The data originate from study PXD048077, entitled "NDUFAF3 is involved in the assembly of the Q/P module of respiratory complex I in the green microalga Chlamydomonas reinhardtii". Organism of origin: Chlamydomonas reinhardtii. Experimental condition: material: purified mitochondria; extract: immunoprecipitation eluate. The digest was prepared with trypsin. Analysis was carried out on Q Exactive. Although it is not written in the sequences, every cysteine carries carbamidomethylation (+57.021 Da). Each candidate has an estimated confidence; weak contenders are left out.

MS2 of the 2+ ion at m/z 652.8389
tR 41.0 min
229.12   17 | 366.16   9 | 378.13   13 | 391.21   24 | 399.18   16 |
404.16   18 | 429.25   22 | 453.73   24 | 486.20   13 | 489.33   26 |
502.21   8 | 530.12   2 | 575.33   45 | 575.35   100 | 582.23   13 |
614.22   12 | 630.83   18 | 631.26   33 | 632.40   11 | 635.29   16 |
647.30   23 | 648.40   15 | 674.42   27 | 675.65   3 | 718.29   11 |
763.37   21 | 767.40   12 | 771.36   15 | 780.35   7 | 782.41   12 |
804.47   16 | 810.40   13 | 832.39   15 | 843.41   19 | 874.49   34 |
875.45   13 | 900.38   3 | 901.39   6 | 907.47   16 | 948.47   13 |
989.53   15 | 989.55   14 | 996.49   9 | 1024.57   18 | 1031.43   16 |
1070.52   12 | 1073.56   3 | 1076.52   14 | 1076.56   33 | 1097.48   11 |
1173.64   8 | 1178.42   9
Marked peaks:
mz,ion
229.12,b2
502.21,b5
575.35,y5
631.26,b6
674.42,y6
874.49,y8
900.38,b9-18
989.53,y9
1076.56,y10
Matches: {"DLSDAEVSTVIR": "99%"}
Modified residues: none
Precursor mass error: +1.0 ppm
Intensity explained: 30%
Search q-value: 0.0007
From protein: Dynamin-related GTPase (CHLRE_17g724150v5, A0A2K3CQI1)
Residues: 397-408
Taxon: Chlamydomonas reinhardtii
Order not fixed by the main ion series: D1-L2, S8-R12